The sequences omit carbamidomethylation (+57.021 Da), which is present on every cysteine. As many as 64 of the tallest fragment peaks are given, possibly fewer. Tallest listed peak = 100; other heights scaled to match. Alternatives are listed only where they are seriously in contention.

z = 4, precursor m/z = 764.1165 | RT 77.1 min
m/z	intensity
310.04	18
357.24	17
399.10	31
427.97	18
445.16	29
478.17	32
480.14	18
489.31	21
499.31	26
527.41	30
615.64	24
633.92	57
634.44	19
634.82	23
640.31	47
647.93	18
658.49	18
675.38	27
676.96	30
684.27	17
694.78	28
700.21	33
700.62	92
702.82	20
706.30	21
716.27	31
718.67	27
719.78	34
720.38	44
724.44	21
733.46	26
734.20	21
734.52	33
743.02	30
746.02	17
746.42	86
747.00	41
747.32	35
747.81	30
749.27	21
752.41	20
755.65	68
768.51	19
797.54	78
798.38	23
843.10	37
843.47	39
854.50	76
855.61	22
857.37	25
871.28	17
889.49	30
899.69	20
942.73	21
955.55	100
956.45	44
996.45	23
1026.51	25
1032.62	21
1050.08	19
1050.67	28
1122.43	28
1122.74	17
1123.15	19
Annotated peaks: 797.54 = y7, 854.50 = y8, 427.97 = y8^2+, 955.55 = y9, 1026.51 = y10, 889.49 = b8, 675.38 = b12^2+, 676.96 = b18^3+, 1050.08 = b19^2+, 700.62 = b19^3+ or y6, 798.38 = y7 isotope, 855.61 = y8 isotope, 956.45 = y9 isotope
Leading candidate: TIVHSDHVPAYEFTTSNQATGPGYAVYK (fairly confident)
PTMs: none; Molecular formula: C138H201N35O44; Calculated monoisotopic mass: 3052.4567 Da; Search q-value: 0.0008; Protein: Flagellar associated protein (AB1Y20_010535, A0AB34IPT2); Residues: 81-108; Taxon: Prymnesium parvum; Residues whose order the peaks leave open: T1-V8, P9-E12, F13-Q18, P22-K28

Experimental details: Taxonomy: Prymnesium parvum. Proteolysis was carried out with trypsin. How were the spectra acquired? On Orbitrap Fusion, using CID. Fragment m/z values are accurate only to about 0.5.